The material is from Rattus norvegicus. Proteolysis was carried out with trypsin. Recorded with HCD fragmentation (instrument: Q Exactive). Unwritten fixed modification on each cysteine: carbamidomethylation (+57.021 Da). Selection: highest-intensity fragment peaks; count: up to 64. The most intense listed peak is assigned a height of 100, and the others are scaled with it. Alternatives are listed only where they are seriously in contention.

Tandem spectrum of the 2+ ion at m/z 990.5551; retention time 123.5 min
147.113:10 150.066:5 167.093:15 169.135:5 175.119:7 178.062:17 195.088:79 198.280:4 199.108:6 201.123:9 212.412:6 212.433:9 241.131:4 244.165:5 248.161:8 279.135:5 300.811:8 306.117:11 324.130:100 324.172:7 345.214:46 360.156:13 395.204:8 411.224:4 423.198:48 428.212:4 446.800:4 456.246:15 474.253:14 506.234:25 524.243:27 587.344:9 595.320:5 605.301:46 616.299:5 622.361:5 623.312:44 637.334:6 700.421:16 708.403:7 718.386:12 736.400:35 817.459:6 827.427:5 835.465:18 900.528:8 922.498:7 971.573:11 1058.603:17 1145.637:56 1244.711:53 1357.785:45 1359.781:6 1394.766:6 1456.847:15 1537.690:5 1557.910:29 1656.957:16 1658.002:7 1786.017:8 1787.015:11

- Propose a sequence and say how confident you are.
  GHEVTVLVSSASILIEPTK [confident, 99%]

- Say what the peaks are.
  147.113: y1, 167.093: a2, 195.088: b2, 199.108: int PT, 201.123: int VT, 248.161: y2, 306.117: b3-H2O, 324.130: b3, 345.214: y3, 395.204: a4, 423.198: b4, 456.246: y4-H2O, 474.253: y4, 506.234: b5-H2O, 524.243: b5, 587.344: y5, 595.320: a6, 605.301: b6-H2O, 623.312: b6, 700.421: y6, 708.403: a7, 718.386: b7-H2O, 736.400: b7, 817.459: b8-H2O, 835.465: b8, 900.528: y8, 922.498: b9, 971.573: y9, 1058.603: y10, 1145.637: y11, 1244.711: y12, 1357.785: y13, 1456.847: y14, 1557.910: y15, 1656.957: y16, 1786.017: y17, 1787.015: y17 13C

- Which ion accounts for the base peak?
  Identity of m/z 324.130: b3 - the first 3 residues (GHE), charge 1+.

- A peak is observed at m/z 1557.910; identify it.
  For m/z 1557.910, the assignment is y15: the last 15 residues (TVLVSSASILIEPTK), charge 1+.